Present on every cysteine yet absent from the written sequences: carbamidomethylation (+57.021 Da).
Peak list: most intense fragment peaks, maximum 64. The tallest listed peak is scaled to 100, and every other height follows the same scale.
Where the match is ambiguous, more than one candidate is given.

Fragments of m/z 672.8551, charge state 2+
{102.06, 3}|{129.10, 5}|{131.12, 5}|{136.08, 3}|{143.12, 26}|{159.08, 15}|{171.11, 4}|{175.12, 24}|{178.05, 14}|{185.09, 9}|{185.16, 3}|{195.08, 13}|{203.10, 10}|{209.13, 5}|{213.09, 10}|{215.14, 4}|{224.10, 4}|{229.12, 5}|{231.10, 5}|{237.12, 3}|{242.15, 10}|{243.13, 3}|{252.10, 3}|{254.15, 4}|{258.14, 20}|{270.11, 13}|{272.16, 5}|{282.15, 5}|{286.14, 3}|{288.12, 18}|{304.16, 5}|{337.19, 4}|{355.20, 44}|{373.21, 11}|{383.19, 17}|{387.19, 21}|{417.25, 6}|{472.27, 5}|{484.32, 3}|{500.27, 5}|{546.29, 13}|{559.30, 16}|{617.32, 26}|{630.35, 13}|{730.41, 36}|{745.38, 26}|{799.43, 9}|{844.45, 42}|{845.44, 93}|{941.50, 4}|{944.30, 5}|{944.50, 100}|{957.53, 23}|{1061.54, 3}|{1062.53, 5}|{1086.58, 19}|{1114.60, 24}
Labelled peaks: y1 +R at 175.12; y2 +E at 304.16; y3 +I at 417.25; y4 +E at 546.29; y5 +A at 617.32; y6 +L at 730.41; y7 +D at 845.44; y8 +V at 944.50; y10 +GI at 1114.60; b2 +ET at 231.10; b3 +G at 288.12; b5 +IV at 500.27; b2-H2O at 213.09; b3-H2O at 270.11; b4-H2O at 383.19; a1 at 102.06; a2 at 203.10; GI-CO internal at 143.12; GI internal at 171.11; EI-CO internal at 215.14; DL internal at 229.12; EI internal at 243.13; TGI-H2O internal at 254.15; TGI internal at 272.16
Proposed sequence: ETGIVDLAEIER - very strong, 99%
Chemical formula: C57H97N15O22
Theoretical neutral mass: 1343.6933 Da
Error: +1.8 ppm
Share of listed intensity explained: 55%
Bonds covered: 10 of 11
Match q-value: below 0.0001
Protein match: Serine hydroxymethyltransferase (glyA, A0A9R0U773)
Precursor neutral mass: 1343.696 Da
Probably co-isolated: TGVEIVDAALAER, charge 2, m/z 672.36; its peaks: b2 at 159.08; b3 at 258.14; b4 at 387.19; y6 at 630.35; y7 at 745.38; y8 at 844.45; y9 at 957.53; y10 at 1086.58

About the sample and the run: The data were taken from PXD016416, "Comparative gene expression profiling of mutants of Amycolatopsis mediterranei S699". The sample comes from Amycolatopsis mediterranei S699. Conditions of this sample: material: cells. Digestion of the proteins employed trypsin. The instrument in this experiment was Q Exactive.